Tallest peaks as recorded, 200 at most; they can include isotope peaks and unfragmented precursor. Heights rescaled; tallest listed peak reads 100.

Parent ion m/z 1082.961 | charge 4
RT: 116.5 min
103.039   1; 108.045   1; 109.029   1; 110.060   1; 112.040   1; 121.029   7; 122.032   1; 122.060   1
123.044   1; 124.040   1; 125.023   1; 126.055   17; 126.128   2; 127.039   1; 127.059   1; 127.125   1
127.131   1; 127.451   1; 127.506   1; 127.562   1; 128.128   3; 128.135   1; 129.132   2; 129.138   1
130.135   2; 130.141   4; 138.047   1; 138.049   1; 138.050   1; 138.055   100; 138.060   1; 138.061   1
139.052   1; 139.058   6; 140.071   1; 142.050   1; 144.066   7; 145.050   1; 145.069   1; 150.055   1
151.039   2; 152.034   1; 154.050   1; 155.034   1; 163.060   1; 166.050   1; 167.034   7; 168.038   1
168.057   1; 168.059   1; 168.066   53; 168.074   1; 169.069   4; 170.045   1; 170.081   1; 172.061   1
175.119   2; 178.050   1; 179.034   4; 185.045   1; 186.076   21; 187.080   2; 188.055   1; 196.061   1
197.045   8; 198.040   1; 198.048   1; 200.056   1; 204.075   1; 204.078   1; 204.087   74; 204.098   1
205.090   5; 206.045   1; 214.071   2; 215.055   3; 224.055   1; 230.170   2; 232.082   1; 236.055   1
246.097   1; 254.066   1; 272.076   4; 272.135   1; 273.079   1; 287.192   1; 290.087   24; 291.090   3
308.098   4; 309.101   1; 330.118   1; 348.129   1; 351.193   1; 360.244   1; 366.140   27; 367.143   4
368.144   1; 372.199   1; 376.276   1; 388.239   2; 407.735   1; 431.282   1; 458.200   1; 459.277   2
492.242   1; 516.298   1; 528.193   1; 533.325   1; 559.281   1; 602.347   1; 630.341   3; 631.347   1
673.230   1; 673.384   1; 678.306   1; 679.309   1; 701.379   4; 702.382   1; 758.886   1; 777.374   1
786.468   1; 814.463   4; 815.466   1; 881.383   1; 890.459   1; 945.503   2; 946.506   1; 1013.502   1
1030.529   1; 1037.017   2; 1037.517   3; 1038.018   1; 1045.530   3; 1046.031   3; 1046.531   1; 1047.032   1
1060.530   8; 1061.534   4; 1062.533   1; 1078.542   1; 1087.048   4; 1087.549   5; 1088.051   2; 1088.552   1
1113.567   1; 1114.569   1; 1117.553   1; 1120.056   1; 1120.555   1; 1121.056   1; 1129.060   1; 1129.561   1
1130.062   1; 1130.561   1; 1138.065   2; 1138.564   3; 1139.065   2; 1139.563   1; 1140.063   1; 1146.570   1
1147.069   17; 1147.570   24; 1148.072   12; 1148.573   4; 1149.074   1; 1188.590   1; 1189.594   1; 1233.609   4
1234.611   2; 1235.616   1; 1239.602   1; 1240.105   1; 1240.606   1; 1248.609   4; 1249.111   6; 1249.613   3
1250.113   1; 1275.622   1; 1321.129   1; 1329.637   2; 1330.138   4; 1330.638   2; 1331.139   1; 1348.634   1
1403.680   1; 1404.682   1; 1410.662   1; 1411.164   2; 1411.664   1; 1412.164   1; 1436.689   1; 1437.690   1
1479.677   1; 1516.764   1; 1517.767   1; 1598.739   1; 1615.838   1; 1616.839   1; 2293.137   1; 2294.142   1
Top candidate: [TMT6plex]-GTAGNALMDGASQLVGEN[Glycan:HexNAc4Hex5NeuGc2]R via the M+2 peak, probable
Mods: a TMT 6/10/11-plex tag on the N-terminus and an N-glycan of composition HexNAc4Hex5NeuGc2 on N18; Chemical formula: C166[13C]4H281N32[15N]O94S; Theoretical neutral mass: 4325.8048 Da; Share of listed intensity explained: 75%; Protein: Fibrinogen beta chain (Fgb, Q8K0E8); Protein positions: 367-385; Organism: Mus musculus; Observed mass: 4327.815 Da (M+2 peak)
Peak annotations: 175.12 y1+, 388.24 b2+, 459.28 b3+, 516.30 b4+, 630.34 b5+, 701.38 b6+, 814.46 b7+, 945.50 b8+, 1060.53 b9+, 1188.59 b11+, 602.35 a5+, 673.38 a6+, 786.47 a7+, 138.06 HexNAc fragment, 144.07 HexNAc fragment, 168.07 HexNAc-2H2O, 186.08 HexNAc-H2O, 204.09 HexNAc, 290.09 NeuGc-H2O, 308.10 NeuGc, 366.14 HexHexNAc, 528.19 Hex2HexNAc, 1045.53 Y0++, 1147.07 Y1++, 1248.61 Y2++, 1329.64 Y3++, 1410.66 Y4++, 230.17 whole tag, 126.13 reporter, 127.13 reporter, 127.13 reporter, 128.13 reporter, 128.14 reporter, 129.13 reporter, 129.14 reporter, 130.14 reporter, 130.14 reporter, 145.07 HexNAc fragment isotope, 169.07 HexNAc-2H2O isotope, 187.08 HexNAc-H2O isotope, 205.09 HexNAc isotope, 291.09 NeuGc-H2O isotope, 309.10 NeuGc isotope, 367.14 HexHexNAc isotope, 368.14 HexHexNAc 2nd isotope, 631.35 b5+ isotope, 702.38 b6+ isotope, 815.47 b7+ isotope, 946.51 b8+ isotope, 1046.03 Y0++ isotope, 1046.53 Y0++ 2nd isotope, 1047.03 Y0++ 3rd isotope, 1061.53 b9+ isotope, 1062.53 b9+ 2nd isotope, 1147.57 Y1++ isotope, 1148.07 Y1++ 2nd isotope, 1148.57 Y1++ 3rd isotope, 1189.59 b11+ isotope, 1249.11 Y2++ isotope, 1249.61 Y2++ 2nd isotope, 1250.11 Y2++ 3rd isotope, 1330.14 Y3++ isotope, 1330.64 Y3++ 2nd isotope, 1331.14 Y3++ 3rd isotope, 1411.16 Y4++ isotope, 1411.66 Y4++ 2nd isotope, 1412.16 Y4++ 3rd isotope

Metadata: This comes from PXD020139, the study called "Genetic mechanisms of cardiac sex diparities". The sample analysed here came from Mus musculus. Sample details: material: heart; mixed conditions: sexes and strains or genotypes in one TMT set; fraction: 3. Proteolysis was carried out with trypsin. Acquired on Q Exactive HF with HCD.